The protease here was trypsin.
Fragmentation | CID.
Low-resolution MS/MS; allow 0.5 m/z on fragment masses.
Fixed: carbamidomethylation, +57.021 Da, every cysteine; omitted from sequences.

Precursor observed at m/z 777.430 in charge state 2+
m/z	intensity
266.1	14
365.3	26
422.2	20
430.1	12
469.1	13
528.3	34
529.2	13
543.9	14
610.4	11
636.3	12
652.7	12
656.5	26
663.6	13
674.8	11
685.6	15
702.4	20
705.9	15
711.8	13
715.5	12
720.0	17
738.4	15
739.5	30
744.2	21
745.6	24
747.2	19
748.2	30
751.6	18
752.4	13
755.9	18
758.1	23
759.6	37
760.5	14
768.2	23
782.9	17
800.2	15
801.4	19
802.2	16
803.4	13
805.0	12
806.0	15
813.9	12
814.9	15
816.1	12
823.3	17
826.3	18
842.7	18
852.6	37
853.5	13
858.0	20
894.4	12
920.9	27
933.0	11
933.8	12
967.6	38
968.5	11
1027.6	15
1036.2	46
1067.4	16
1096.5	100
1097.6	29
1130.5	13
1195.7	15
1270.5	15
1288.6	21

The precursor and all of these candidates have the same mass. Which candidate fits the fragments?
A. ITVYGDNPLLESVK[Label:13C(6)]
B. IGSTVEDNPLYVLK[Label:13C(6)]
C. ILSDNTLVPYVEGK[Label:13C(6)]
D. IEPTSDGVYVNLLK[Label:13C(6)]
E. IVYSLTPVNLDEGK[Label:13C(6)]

The answer is B, IGSTVEDNPLYVLK[Label:13C(6)].

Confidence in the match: confident, 99%
Annotation: 266.1: y2, 365.3: y3, 528.3: y4, 529.2: y4 isotope, 702.4: b7, 738.4: y6, 852.6: y7, 853.5: y7 isotope, 967.6: y8, 968.5: y8 isotope, 1096.5: y9, 1097.6: y9 isotope, 1195.7: y10, 1270.5: b12-H2O, 1288.6: b12